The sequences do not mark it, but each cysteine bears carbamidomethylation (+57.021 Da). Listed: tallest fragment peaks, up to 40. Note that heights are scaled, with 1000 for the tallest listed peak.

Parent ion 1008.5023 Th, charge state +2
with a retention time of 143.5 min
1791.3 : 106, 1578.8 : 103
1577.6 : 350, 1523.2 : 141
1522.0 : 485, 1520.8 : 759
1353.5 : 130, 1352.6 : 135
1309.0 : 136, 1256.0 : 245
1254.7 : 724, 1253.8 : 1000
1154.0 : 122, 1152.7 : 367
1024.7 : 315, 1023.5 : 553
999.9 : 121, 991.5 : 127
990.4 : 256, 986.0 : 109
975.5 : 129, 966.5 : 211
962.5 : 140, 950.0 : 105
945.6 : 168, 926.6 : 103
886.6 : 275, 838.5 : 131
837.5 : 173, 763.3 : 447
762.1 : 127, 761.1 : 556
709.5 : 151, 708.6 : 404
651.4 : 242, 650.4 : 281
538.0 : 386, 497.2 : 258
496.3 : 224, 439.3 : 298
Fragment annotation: 439.3 y3 +YTR, 538.0 y4 +V, 708.6 y6 +GL, 837.5 y7 +E, 966.5 y8 +E, 1023.5 y9 +G, 1152.7 y10 +E, 1253.8 y11 +T, 1352.6 y12 +V, 1520.8 y14 +PA, 761.1 y14^2, 496.3 b5, 763.3 b8 +PAV, 1577.6 b16, 886.6 y17-H2O^2, 975.5 b10-H2O, 999.9 parent-H2O^2, 709.5 y6 isotope, 1024.7 y9 isotope, 1254.7 y11 isotope, 1353.5 y12 isotope, 1522.0 y14 isotope, 1578.8 b16 isotope
Rank 1: LIN[-17.0265]GDPAVTEGEEGLVYTR
Certainty: favoured
Measured neutral mass: 2014.990 Da

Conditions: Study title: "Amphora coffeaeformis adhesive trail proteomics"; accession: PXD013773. In terms of species, the sample is from Amphora coffeiformis. The protein sample was treated with trypsin for digestion. Fragments were measured at unit resolution, so match them within 0.5 m/z.